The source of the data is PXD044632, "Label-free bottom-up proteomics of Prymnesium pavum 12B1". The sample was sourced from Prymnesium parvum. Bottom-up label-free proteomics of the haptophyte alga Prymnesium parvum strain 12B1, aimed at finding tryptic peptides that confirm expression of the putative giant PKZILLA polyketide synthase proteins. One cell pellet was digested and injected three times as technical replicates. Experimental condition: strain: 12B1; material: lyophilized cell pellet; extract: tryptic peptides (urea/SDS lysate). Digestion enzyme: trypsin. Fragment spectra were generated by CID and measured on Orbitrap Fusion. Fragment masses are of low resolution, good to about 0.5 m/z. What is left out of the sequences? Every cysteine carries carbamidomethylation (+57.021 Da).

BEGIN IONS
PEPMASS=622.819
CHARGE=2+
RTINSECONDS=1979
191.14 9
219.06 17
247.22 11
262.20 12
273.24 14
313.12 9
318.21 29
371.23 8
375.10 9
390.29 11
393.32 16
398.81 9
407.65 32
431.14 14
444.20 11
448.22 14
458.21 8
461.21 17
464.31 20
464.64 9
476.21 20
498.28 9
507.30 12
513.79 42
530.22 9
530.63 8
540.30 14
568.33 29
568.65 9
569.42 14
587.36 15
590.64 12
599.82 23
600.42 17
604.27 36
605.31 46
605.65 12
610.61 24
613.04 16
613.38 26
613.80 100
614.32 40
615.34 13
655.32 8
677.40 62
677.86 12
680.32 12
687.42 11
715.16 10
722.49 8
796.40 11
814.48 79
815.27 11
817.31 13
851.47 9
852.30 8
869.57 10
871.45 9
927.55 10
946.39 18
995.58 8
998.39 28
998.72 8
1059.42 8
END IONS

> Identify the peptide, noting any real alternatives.
#1 FAVIHSEAGSAR (0.99)

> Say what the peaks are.
* 613.80 = precursor-H2O²⁺
* 814.48 = y8
* 677.40 = y7
* 513.79 = y10²⁺
* 407.65 = y8²⁺
* 568.33 = b5
* 318.21 = b3
* 464.31 = y9²⁺
* 219.06 = b2
* 461.21 = y5
* 431.14 = b4
* 540.30 = a5 or y11-H2O²⁺
* 796.40 = y8-H2O
* 444.20 = y5-NH3
* 390.29 = y4
* 927.55 = y9
* 191.14 = a2
* 655.32 = b6

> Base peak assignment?
Ion precursor-H2O²⁺ is the peak at m/z 613.80: the whole peptide after loss of water.